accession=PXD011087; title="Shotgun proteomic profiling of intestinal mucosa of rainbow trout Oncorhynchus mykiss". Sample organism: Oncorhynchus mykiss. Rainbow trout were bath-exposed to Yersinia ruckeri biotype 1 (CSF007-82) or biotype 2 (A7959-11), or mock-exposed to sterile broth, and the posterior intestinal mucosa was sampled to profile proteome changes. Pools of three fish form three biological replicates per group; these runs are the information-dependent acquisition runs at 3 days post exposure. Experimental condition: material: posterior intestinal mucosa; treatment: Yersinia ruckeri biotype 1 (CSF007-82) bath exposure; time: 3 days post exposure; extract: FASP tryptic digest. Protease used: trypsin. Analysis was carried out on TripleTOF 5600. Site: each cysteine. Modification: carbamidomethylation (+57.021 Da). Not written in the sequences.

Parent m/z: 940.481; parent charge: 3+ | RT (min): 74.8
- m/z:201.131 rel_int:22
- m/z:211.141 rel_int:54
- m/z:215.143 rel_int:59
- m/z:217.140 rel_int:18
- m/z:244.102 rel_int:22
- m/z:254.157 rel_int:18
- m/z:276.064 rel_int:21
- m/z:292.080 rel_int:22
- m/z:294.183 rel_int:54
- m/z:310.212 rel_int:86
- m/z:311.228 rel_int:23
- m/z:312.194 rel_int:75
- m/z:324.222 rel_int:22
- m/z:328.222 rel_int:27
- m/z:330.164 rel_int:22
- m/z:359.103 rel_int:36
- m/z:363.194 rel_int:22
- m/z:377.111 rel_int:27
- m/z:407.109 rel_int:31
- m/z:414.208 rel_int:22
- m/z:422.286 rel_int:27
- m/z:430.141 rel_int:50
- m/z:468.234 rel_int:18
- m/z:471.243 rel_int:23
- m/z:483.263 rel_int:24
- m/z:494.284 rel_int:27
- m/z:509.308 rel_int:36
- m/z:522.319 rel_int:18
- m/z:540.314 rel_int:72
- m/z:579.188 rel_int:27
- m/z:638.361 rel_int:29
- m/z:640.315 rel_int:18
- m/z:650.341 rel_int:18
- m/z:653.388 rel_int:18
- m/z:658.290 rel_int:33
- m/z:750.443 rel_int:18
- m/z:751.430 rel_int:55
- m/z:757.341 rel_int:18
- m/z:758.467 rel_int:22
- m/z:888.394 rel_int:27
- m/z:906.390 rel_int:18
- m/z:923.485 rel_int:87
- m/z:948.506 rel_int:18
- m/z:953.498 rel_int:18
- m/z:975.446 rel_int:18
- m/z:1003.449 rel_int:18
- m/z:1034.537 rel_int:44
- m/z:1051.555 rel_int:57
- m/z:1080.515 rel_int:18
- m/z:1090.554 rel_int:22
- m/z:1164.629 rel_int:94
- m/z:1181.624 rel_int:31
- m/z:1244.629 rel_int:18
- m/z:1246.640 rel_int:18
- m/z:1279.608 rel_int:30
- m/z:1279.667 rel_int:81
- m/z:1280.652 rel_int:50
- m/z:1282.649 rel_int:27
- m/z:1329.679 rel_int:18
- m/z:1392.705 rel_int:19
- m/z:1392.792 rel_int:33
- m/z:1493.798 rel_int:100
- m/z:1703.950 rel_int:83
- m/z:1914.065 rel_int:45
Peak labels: 509.308 [y4] | 638.361 [y5 +E] | 751.430 [y6 +L] | 923.485 [y8 +GD] | 1051.555 [y9 +Q] | 1164.629 [y10 +L] | 1279.667 [y11 +D] | 1493.798 [y13 +TL] | 1703.950 [y15 +PL] | 1914.065 [y17 +PL] | 1246.640 [y22^2] | 215.143 [b2 +LT] | 328.222 [b3 +L] | 906.390 [b8] | 1003.449 [b9 +P] | 310.212 [b3-18] | 888.394 [b8-18] | 276.064 [internal CD] | 292.080 [internal MC] | 294.183 [internal PLT-18] | 312.194 [internal PLT] | 359.103 [internal CDT-18] | 377.111 [internal CDT] | 407.109 [internal MCD] | 653.388 [internal PLTLDL]
Sequences that fit:
1. LTLMCDTAPLPLTLDLQGDLESFKK | very likely
Modifications: only the fixed ones | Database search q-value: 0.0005 | Protein match: Rho GDP-dissociation inhibitor 1 (ARHGDIA, A0A8C7S5Q6) | Residues: 76-100 | Taxon: Oncorhynchus mykiss | Measured neutral mass: 2818.421 Da | Stretches of unproven order: L1-T2, M4-A8, P11-L12, T13-L14, G18-D19, S22-K25